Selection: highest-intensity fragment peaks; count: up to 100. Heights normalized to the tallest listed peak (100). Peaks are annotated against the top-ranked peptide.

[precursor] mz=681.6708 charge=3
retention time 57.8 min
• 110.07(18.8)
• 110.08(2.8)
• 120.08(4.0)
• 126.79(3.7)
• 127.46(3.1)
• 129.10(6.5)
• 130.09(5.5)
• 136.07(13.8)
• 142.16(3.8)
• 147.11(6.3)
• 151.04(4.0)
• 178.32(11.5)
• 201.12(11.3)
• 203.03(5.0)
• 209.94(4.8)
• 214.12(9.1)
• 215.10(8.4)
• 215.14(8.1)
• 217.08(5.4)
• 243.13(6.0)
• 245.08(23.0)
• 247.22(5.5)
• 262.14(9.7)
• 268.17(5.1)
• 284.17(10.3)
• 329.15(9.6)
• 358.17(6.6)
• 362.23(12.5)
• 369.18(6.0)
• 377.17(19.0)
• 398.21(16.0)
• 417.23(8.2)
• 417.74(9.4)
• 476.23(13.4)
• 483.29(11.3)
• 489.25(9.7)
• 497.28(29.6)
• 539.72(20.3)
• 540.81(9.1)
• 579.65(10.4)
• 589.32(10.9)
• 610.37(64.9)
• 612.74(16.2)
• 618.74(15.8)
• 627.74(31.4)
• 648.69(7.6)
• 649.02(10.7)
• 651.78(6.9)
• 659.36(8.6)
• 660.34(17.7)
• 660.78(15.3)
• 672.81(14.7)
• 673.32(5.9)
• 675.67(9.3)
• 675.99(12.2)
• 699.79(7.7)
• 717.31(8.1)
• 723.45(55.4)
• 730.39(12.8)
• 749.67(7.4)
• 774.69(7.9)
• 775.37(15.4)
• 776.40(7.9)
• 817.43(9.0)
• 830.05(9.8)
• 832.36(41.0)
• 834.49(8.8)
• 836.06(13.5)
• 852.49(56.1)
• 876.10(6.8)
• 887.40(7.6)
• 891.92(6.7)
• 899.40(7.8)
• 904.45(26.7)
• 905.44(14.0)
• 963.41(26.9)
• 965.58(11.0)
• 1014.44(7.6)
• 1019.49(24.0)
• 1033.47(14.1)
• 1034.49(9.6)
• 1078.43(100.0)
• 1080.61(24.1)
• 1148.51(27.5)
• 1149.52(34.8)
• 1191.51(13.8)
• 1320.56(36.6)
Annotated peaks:
147.11	y1+ +K
284.17	y2+ +H
398.21	y3+ +N
497.28	y4+ +V
610.37	y5+ +I
723.45	y6+ +I
362.23	y6++
852.49	y7+ +E
965.58	y8+ +L
483.29	y8++
1080.61	y9+ +D
540.81	y9++
887.40	y15++
417.23	b3+ +RIM(+15.99)
832.36	b7+
963.41	b8+ +M
1078.43	b9+ +D
539.72	b9++
1191.51	b10+ +L
1320.56	b11+ +E
660.78	b11++
717.31	b12++ +I
129.10	y1-H2O+
130.09	y1-NH3+
834.49	y7-H2O+
417.74	y7-H2O++
899.40	b8-CH4SO+
651.78	b11-H2O++
660.34	precursor-CH4SO+++
675.67	precursor-H2O+++
675.99	precursor-NH3+++
214.12	internal VN
215.14	internal LE-CO
243.13	internal LE
110.07	imm. H
ID: RIM(+15.99)ENDGMDLEIIVNHK
Chance of being right: 99%
Not ruled out: nothing close
Chemical formula: C85H143N25O29S2
Error: -0.9 ppm
Matched intensity: 55%
Bond coverage: 12 of 16
Measured neutral mass: 2041.991 Da
Residues the ladder does not order: R1-I2, E4-G7

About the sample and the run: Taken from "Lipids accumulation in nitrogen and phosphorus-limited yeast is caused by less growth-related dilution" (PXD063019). Organisms in this study: Yarrowia lipolytica and Rhodotorula toruloides. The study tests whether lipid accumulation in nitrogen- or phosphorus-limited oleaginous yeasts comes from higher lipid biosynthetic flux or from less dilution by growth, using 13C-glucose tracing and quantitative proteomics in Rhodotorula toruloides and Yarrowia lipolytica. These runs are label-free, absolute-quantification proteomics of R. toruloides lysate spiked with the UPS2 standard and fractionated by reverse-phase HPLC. Recorded for this sample: strain: IFO0880; material: cells; method: label-free data-dependent acquisition, Orbitrap Fusion Lumos. The proteins had been digested by trypsin. Fragmentation was carried out by HCD.